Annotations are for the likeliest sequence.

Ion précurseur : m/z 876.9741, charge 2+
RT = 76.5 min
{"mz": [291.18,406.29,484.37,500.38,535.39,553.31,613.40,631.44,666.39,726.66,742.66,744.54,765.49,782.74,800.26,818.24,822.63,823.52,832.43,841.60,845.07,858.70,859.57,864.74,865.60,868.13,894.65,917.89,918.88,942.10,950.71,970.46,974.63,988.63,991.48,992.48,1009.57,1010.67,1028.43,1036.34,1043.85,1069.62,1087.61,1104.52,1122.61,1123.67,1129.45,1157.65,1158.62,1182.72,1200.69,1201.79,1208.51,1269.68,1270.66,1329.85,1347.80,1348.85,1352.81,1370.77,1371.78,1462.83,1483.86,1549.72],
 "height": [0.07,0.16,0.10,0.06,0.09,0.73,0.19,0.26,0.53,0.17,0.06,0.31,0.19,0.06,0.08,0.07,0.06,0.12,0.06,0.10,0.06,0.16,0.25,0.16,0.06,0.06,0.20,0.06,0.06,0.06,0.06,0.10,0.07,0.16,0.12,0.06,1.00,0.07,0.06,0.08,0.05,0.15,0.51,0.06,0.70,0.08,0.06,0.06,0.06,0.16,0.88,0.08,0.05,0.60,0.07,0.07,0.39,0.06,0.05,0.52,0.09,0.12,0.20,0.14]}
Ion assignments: 291.18 y(3)+, 406.29 y(4)+, 484.37 b(5)+, 535.39 y(5)-H2O+, 553.31 y(5)+, 613.40 b(6)-H2O+, 631.44 b(6)+, 666.39 y(6)+, 726.66 b(7)-H2O+, 742.66 y(13)++, 744.54 b(7)+, 765.49 y(7)+, 841.60 b(8)-H2O+, 859.57 b(8)+, 868.13 prec-H2O++, 894.65 y(8)+, 970.46 b(9)-H2O+, 988.63 b(9)+, 991.48 y(9)-H2O+, 1009.57 y(9)+, 1010.67 y(9)+ iso1, 1069.62 b(10)-H2O+, 1087.61 b(10)+, 1122.61 y(10)+, 1123.67 y(10)+ iso1, 1182.72 b(11)-H2O+, 1200.69 b(11)+, 1201.79 b(11)+ iso1, 1269.68 y(11)+, 1270.66 y(11)+ iso1, 1329.85 b(12)-H2O+, 1347.80 b(12)+, 1348.85 b(12)+ iso1, 1352.81 y(12)-H2O+, 1370.77 y(12)+, 1371.78 y(12)+ iso1, 1462.83 b(13)+, 1483.86 y(13)+
Best match: GLVITFLDEVLFDSGK, 0.99
Molecular formula: C82H129N17O25 | Bond coverage: 11 of 15 | Observed mass: 1751.934 Da | Residues the ladder does not order: G1-V3, S14-K16

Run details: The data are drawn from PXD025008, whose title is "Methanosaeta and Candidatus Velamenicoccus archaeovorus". Differential ultracentrifugation (10 000 S and 100 S), protein extraction, SDS-PAGE with 10 slices per lane, in-gel trypsin digestion, C18 ZipTip cleanup, Easy-nLC II nano-HPLC with LTQ Orbitrap Velos MS/MS. Sample details: run type: fraction series; organism: Methanosaeta and Candidatus Velamenicoccus archaeovorus (enrichment culture); material: cells; medium: methanogenic medium with limonene as carbon source; extract: 10 000 S pellet (10kS cells); fraction: gel slice 10. Proteins were digested with trypsin. Spectra were recorded on LTQ Orbitrap Velos using CID fragmentation. Fragment masses are of low resolution, good to about 0.5 m/z.